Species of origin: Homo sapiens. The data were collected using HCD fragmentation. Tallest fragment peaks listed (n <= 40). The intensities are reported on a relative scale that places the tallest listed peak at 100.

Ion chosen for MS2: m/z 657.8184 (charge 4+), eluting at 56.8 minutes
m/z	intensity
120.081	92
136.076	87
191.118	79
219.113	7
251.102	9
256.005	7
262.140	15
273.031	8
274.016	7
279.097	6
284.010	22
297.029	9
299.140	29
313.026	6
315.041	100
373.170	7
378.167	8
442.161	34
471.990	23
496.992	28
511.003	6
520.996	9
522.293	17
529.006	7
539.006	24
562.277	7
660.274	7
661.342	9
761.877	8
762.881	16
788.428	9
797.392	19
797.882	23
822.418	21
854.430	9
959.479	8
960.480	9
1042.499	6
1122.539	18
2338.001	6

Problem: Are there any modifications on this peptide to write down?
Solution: No, there is none to report.

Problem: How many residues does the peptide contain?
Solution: 21 residues in total.

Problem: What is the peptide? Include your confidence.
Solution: AFYYDYVLASDVVYHHYFLDK 99%

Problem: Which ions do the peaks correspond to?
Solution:
  120.081 imm F
  136.076 imm Y
  191.118 a2
  219.113 b2
  251.102 internal YD-CO
  262.140 y2
  279.097 internal YD
  373.170 internal ASDV
  378.167 internal DYV
  442.161 internal YYD
  522.293 y4
  660.274 b5
  761.877 y12^2
  797.392 y13^2
  822.418 y6
  959.479 y7
  960.480 y7 M+1
  1042.499 y17^2
  1122.539 y8

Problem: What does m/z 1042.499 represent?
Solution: The identity of the m/z 1042.499 peak is y17^2: the last 17 residues (DYVLASDVVYHHYFLDK), charge 2+.

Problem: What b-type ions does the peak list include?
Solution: b2 and b5.

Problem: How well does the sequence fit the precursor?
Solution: The m/z should be 657.8166 in theory, so the error is +2.7 ppm.

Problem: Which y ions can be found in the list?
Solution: y2, y4, y6, y7, y8, y12, y13 and y17.